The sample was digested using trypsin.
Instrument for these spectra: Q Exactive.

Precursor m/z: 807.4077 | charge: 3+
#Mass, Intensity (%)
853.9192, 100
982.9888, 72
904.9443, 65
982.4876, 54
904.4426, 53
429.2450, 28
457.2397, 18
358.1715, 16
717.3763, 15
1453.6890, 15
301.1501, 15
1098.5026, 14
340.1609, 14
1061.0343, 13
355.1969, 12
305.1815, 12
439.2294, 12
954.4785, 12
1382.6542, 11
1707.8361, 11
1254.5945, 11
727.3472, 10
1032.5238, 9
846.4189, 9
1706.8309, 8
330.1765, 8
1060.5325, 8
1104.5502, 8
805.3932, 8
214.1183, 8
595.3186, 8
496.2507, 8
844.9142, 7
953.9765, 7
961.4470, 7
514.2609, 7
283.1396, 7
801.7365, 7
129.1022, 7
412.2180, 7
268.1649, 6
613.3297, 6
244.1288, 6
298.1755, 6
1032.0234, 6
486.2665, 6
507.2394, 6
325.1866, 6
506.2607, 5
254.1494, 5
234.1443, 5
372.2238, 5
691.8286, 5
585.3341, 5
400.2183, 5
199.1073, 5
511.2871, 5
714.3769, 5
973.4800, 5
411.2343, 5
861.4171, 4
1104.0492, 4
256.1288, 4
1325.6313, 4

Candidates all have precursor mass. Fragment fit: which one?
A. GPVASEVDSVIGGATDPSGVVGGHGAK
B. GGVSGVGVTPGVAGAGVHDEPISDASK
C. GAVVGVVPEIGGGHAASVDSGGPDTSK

Answer: B
b and y ions with a match: 3 for A, 29 for B and 1 for C.

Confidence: very strong, 99%
Peaks accounted for: y1-H2O 129.10, int. TP 199.11, b3 214.12, y2 234.14, int. GVS 244.13, int. PGV 254.15, int. TPG 256.13, b4-H2O 283.14, int. VTP 298.18, b4 301.15, y3 305.18, int. PGVA 325.19, a5 330.18, b5-H2O 340.16, int. GVTP 355.20, b5 358.17, a6 429.25, b6-H2O 439.23, b6 457.24, a7 486.27, b7-H2O 496.25, y5 507.24, b7 514.26, a8 585.33, b8-H2O 595.32, b8 613.33, y14 2+ 691.83, b9 714.38, y7 717.38, y15 2+ 727.35, precursor-NH3 3+ 801.74, y17 2+ 805.39, y18-H2O 2+ 844.91, y8 846.42, y18 2+ 853.92, y19 2+ 904.44, y19 2+ isotope 904.94, y20 2+ 953.98, y20 2+ isotope 954.48, y9 961.45, y21-H2O 2+ 973.48, y21 2+ 982.49, y21 2+ isotope 982.99, y22 2+ 1032.02, y22 2+ isotope 1032.52, y23 2+ 1060.53, y23 2+ isotope 1061.03, y10 1098.50, y24 2+ 1104.05, y24 2+ isotope 1104.55, y12 1254.59, y13 1325.63, y14 1382.65, y15 1453.69, y18 1706.83, y18 isotope 1707.84